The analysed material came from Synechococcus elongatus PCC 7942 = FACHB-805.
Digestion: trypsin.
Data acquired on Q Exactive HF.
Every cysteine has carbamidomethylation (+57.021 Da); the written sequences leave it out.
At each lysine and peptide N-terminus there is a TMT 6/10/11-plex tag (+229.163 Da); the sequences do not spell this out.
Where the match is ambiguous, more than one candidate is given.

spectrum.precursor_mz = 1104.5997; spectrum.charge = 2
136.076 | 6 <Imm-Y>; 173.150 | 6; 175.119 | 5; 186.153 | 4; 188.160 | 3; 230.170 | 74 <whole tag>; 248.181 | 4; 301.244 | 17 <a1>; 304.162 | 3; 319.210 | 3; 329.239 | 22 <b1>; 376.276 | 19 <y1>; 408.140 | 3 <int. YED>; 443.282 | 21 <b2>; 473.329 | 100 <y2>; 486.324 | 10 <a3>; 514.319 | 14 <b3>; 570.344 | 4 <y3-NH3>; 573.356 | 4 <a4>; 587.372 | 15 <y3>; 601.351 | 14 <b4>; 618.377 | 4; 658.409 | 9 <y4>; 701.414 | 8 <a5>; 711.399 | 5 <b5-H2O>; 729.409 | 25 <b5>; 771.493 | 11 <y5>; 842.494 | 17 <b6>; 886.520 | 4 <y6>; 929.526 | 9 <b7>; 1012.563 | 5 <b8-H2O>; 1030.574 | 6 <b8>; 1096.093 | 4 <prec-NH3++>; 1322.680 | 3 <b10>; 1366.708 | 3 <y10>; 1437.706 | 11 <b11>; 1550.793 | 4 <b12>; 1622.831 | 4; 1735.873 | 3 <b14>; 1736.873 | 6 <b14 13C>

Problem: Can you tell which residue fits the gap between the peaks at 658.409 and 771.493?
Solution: It works out to 113.084, which fits leucine or isoleucine (L/I) (residue mass 113.084).

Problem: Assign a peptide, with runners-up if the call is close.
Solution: VNASQLSTYEDLANPK
Estimated probability: 99%

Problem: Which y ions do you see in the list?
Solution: y1, y2, y3, y4, y5, y6 and y10.

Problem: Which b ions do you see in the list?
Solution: b1, b2, b3, b4, b5, b6, b7, b8, b10, b11, b12 and b14.